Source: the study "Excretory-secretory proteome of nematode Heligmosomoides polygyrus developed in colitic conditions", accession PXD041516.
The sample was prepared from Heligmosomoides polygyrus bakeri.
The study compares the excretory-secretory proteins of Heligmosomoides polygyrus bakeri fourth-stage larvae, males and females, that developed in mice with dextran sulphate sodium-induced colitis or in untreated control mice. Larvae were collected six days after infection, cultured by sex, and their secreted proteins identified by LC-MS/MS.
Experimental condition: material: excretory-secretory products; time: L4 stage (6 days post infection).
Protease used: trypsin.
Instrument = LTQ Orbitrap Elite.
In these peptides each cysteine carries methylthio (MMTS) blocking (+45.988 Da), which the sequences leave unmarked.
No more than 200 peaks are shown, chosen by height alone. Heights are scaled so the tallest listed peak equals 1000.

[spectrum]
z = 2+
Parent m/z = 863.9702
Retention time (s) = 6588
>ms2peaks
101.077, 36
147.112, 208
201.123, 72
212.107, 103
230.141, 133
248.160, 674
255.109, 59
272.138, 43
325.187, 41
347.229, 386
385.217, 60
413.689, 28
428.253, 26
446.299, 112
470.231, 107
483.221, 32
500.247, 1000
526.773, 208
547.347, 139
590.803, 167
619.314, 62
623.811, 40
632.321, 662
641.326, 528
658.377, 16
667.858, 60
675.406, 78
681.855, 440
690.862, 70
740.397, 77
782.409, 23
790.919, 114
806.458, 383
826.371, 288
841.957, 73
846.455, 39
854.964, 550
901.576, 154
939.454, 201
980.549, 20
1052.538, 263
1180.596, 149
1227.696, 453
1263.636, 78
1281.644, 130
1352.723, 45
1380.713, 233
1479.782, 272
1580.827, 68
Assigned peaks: 147.112: y1 +K | 248.160: y2 +T | 347.229: y3 +V | 446.299: y4 +V | 547.347: y5 +T | 675.406: y6 +Q | 901.576: y8 +LL | 1227.696: y11 +PND | 806.458: y14^2 +RLD | 272.138: b2 +DR | 385.217: b3 +L | 500.247: b4 +D | 826.371: b7 +PND | 413.689: b7^2 | 939.454: b8 +L | 470.231: b8^2 | 1052.538: b9 +L | 526.773: b9^2 | 1180.596: b10 +Q | 590.803: b10^2 | 1281.644: b11 +T | 641.326: b11^2 | 1380.713: b12 +V | 690.862: b12^2 | 1479.782: b13 +V | 740.397: b13^2 | 1580.827: b14 +T | 790.919: b14^2 | 658.377: y6-NH3 | 255.109: b2-NH3 | 483.221: b4-NH3 | 1263.636: b11-H2O | 632.321: b11-H2O^2 | 681.855: b12-H2O^2 | 782.409: b14-NH3^2 | 1352.723: a12 | 854.964: parent-H2O^2 | 201.123: internal TV | 428.253: internal QTVV
ID: DRLDPNDLLQTVVTK
Probability correct: 0.99
Next best: nothing close
Explained intensity: 93% | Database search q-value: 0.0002 | Protein match: Transthyretin-related-1 (ttr-1, G3C8V9) | Residues: 46-60 | Measured neutral mass: 1725.926 Da